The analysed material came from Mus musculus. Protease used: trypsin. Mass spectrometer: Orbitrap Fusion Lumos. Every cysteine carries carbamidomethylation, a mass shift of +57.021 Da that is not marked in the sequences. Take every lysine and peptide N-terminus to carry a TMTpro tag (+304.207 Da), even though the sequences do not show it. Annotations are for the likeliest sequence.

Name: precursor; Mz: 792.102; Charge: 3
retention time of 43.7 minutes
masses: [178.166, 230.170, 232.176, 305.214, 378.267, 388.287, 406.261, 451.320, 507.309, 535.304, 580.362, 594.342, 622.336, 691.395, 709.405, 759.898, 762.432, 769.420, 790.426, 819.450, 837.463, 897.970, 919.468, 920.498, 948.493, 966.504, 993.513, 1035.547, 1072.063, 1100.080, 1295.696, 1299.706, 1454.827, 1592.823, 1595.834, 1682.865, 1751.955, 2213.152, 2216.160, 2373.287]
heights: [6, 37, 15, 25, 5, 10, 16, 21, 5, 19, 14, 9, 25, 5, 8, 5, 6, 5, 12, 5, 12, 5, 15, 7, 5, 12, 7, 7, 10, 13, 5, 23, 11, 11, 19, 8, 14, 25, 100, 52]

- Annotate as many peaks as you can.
  451.320 (y1 +K), 580.362 (y2 +E), 709.405 (y3 +E), 837.463 (y4 +Q), 966.504 (y5 +E), 920.498 (y11²⁺), 406.261 (b1 +T), 535.304 (b2 +E), 622.336 (b3 +S), 790.426 (b5 +PA), 919.468 (b6 +E), 769.420 (b9²⁺ +GKE), 897.970 (b11²⁺ +QE), 691.395 (y3-H2O), 819.450 (y4-H2O), 948.493 (y5-H2O), 378.267 (a1), 507.309 (a2), 594.342 (a3), 762.432 (a5), 305.214 (whole tag)

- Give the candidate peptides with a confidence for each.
  TESPAEGKEQEEK - 0.99

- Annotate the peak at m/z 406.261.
  The ion at m/z 406.261 is b1, corresponding to the first residue (T), charge 1+.

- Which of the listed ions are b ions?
  b1, b2, b3, b5, b6, b9 and b11.

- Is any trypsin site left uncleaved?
  After K8; 1 in total.

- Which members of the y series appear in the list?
  y1, y2, y3, y4, y5 and y11.